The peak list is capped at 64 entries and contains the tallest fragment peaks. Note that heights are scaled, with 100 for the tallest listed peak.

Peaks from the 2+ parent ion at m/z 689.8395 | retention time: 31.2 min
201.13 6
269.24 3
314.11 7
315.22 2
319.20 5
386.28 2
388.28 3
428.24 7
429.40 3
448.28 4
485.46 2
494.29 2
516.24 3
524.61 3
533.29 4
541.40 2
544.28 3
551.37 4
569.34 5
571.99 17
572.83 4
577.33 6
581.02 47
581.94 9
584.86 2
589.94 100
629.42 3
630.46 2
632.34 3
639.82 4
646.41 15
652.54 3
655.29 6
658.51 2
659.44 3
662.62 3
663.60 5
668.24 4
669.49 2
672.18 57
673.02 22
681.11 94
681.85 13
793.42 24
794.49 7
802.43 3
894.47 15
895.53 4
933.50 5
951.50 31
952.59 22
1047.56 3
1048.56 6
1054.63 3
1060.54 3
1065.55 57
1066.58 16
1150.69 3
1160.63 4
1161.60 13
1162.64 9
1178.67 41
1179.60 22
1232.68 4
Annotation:
319.20 → y3 +TAK
448.28 → y4 +E
577.33 → y5 +E
793.42 → y7 +TD
894.47 → y8 +T
951.50 → y9 +G
1065.55 → y10 +N
533.29 → y10(2+)
1178.67 → y11 +L
589.94 → y11(2+)
428.24 → b4
485.46 → b5 +G
802.43 → b8 +TTD
1060.54 → b10 +EE
1161.60 → b11 +T
1232.68 → b12 +A
933.50 → y9-H2O
1047.56 → y10-H2O
1048.56 → y10-NH3
1160.63 → y11-H2O
581.02 → y11-H2O(2+)
569.34 → b6-NH3
659.44 → a7
681.11 → precursor-H2O(2+)
429.40 → b4 M+1
794.49 → y7 M+1
895.53 → y8 M+1
952.59 → y9 M+1
1066.58 → y10 M+1
1162.64 → b11 M+1
1179.60 → y11 M+1
Best match: TVLNGTTDEETAK
Match confidence: almost certain, 99%
Runners-up: none
Elemental formula: C56H95N15O25
Explained intensity: 72%
Bonds covered: 10 of 12
Protein: Elongation factor Ts (tsf, P80700)
Taxon: Bacillus subtilis
Termini: one end was not made by the enzyme

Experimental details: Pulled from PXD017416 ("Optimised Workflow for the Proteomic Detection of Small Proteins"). The sample is from Bacillus subtilis subsp. subtilis str. 168. The sample: strain: 168 trp+; material: cells; extract: trypsin digest; method: LTQ Orbitrap Elite, CID. Peptides were generated by digestion with trypsin. The fragments were produced by CID. Fragment m/z values are accurate only to about 0.5.